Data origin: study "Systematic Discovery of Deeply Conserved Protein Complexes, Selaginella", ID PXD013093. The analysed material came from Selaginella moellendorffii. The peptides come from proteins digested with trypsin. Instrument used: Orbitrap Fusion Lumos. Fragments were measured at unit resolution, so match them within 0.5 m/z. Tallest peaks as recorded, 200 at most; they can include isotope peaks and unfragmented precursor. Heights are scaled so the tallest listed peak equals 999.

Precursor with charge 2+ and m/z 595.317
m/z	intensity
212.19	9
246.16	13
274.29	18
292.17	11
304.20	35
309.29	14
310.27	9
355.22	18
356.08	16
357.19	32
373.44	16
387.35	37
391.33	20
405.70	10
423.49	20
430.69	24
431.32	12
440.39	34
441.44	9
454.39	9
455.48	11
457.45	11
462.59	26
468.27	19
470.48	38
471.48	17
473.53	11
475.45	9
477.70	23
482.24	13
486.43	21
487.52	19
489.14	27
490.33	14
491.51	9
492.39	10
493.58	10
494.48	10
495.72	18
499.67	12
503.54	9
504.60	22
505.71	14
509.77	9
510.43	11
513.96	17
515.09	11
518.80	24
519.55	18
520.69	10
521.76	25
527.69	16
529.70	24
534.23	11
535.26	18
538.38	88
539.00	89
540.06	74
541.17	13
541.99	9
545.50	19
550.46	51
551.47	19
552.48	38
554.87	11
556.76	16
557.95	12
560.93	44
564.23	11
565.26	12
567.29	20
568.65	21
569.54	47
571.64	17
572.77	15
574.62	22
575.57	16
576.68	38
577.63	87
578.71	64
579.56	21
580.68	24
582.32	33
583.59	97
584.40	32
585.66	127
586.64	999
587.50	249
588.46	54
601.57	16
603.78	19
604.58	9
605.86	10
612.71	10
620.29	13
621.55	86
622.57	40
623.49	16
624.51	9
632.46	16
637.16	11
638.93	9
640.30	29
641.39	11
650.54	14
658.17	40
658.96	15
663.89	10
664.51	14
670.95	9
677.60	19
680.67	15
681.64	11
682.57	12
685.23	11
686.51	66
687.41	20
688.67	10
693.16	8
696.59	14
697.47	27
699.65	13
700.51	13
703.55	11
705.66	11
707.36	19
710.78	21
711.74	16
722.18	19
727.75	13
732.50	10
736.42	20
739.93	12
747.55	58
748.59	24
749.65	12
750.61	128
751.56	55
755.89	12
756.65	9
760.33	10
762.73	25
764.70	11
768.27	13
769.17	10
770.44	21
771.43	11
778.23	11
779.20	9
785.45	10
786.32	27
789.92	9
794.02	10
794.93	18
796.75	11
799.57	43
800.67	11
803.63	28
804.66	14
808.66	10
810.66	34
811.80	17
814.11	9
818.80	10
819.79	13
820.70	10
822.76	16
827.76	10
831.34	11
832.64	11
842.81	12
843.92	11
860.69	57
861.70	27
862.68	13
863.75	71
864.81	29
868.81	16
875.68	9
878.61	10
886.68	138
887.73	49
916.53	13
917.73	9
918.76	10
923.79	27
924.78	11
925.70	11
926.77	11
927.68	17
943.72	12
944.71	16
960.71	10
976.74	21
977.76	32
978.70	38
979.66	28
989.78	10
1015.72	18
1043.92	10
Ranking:
  NPDLEAYLVR | 0.99
Mods: none
Bond coverage: 7 of 9
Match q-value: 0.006
Neutral mass: 1188.619 Da
Stretches of unproven order: L8-R10
Annotated peaks:
586.64  precursor-H2O^2
750.61  y6
538.38  y9^2
621.55  y5
863.75  y7
751.56  y6 iso1
550.46  y4
569.54  b5
552.48  b5-NH3
978.70  y8
387.35  y3
440.39  b4
864.81  y7 iso1
979.66  y8 iso1
803.63  b7
551.47  y4 iso1
804.66  b7 iso1
441.44  b4 iso1